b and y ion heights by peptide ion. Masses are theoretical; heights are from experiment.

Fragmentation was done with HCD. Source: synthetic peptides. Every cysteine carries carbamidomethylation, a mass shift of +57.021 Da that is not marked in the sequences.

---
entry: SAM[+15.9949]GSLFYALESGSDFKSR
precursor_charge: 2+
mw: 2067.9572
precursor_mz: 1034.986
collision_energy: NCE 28
peakList:
  1196.5906: 100  # y11+
  1359.6539: 99  # y12+
  1012.4694: 94  # y9+
  1125.5535: 89  # y10+
  883.4268: 83  # y8+
  1506.7223: 63  # y13+
  537.3143: 38  # y4+
  175.1190: 34  # y1+
  955.9513: 32  # y17++
  796.3948: 28  # y7+
  944.4182: 22  # b9+
  873.3811: 22  # b8+
  563.2494: 22  # b6+
  262.1510: 22  # y2+
  710.3178: 21  # b7+
  882.4336: 20  # y16++
  1619.8064: 17  # y14+
  450.1653: 9  # b5+
  810.4069: 9  # y14++
  1057.5023: 8  # b10+
  991.4698: 7  # y18++
  390.2459: 7  # y3+
  363.1333: 7  # b4+

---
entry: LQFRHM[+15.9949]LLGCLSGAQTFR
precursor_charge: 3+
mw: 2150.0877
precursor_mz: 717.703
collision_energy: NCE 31
peakList:
  766.3842: 100  # y7+
  415.2105: 59  # b6++
  1096.5204: 55  # y10+
  471.7525: 55  # b7++
  679.3522: 44  # y6+
  879.4683: 38  # y8+
  636.8206: 29  # b10++
  528.2946: 21  # b8++
  682.3784: 17  # b5+
  556.8053: 15  # b9++
  175.1190: 14  # y1+
  1039.4989: 14  # y9+
  955.4798: 14  # y16++
  242.1499: 13  # b2+
  1209.6045: 12  # y11+
  622.3307: 12  # y5+
  341.6928: 10  # b5++
  551.2936: 9  # y4+
  545.3195: 7  # b4+
  942.4978: 7  # b7+
  829.4138: 6  # b6+
  1112.6034: 6  # b9+
  693.3627: 6  # b11++
  423.2350: 3  # y3+
  1055.5819: 3  # b8+
  322.1874: 3  # y2+
  1019.5091: 3  # y17++
  803.8951: 2  # y14++
  1322.6885: 2  # y12+

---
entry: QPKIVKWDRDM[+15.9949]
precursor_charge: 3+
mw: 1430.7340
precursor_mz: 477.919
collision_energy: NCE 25
peakList:
  738.2875: 100  # y5+
  552.2083: 53  # y4+
  603.8186: 27  # y9++
  369.6474: 26  # y5++
  166.0532: 19  # y1+
  433.6949: 18  # y6++
  652.3450: 11  # y10++
  483.2291: 11  # y7++
  633.8513: 10  # b10++
  437.1813: 10  # y3+
  866.3825: 9  # y6+
  539.7711: 6  # y8++

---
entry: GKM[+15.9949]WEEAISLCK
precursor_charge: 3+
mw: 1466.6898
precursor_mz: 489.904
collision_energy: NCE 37
peakList:
  307.1435: 100  # y2+
  507.2596: 91  # y4+
  620.3436: 24  # y5+
  420.2275: 23  # y3+
  147.1128: 13  # y1+
  186.1237: 13  # b2+
  691.3807: 11  # y6+
  519.2384: 7  # b4+
  848.3607: 6  # b7+
  333.1591: 6  # b3+
  648.2810: 6  # b5+
  777.3236: 5  # b6+
  260.1228: 2  # b4++
  820.4233: 2  # y7+
  324.6441: 1  # b5++

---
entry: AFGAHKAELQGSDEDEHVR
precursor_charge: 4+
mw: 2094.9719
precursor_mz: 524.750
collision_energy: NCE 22
peakList:
  626.6294: 100  # y17+++
  522.2231: 24  # y9++
  583.9432: 18  # y15+++
  519.5707: 16  # b15+++
  778.8524: 15  # b15++
  270.6481: 13  # y4++
  219.1101: 12  # y5+++
  219.1128: 12  # b2+
  656.8177: 10  # b13++
  721.3389: 9  # b14++
  527.2775: 9  # b10++
  675.6522: 7  # y18+++
  463.2481: 6  # b9++
  607.6223: 6  # y16+++
  392.6828: 6  # y6++
  586.2523: 6  # y10++
  608.2712: 6  # b17+++
  276.1343: 4  # b3+
  428.8654: 4  # y11+++
  411.2463: 3  # y3+
  206.1268: 3  # y3++
  642.7944: 3  # y11++
  406.7061: 3  # b8++
  274.1874: 3  # y2+
  538.2569: 3  # y14+++
  328.1616: 2  # y5++
  347.1714: 2  # b4+

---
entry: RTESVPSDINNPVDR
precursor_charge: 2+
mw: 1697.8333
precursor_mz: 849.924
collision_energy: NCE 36
peakList:
  175.1190: 100  # y1+
  872.4108: 72  # b8+
  827.4370: 55  # y7+
  1126.5487: 44  # y10+
  1213.5808: 29  # b11+
  1524.7289: 29  # b14+
  573.2991: 23  # b5+
  486.2671: 19  # y4+
  1312.6492: 16  # y12+
  1099.5378: 15  # b10+
  474.2307: 11  # b4+
  387.1987: 11  # b3+
  600.3100: 11  # y5+

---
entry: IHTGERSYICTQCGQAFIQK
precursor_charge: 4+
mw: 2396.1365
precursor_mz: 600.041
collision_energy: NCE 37
peakList:
  251.1503: 100  # b2+
  147.1128: 76  # y1+
  472.7329: 49  # b8++
  606.3610: 34  # y5+
  529.2749: 33  # b9++
  275.1714: 31  # y2+
  791.4410: 28  # y7+
  388.2554: 25  # y3+
  951.4717: 24  # y8+
  609.2902: 24  # b10++
  944.4584: 23  # b8+
  535.3239: 22  # y4+
  352.1979: 14  # b3+
  1057.5425: 11  # b9+

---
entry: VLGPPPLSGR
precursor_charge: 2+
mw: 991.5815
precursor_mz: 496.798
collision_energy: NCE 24
peakList:
  780.4363: 100  # y8+
  362.2110: 73  # y7++
  390.7218: 57  # y8++
  626.3621: 47  # y6+
  213.1598: 31  # b2+
  723.4148: 15  # y7+
  529.3093: 15  # y5+
  313.6847: 13  # y6++
  447.2638: 10  # y9++
  270.1812: 8  # b3+
  893.5203: 4  # y9+
  367.2340: 2  # b4+
  319.1725: 1  # y3+
  464.2867: 1  # b5+
  265.1583: 1  # y5++
  232.1404: 1  # y2+
  432.2565: 1  # y4+
  674.4236: 1  # b7+
  175.1190: 1  # y1+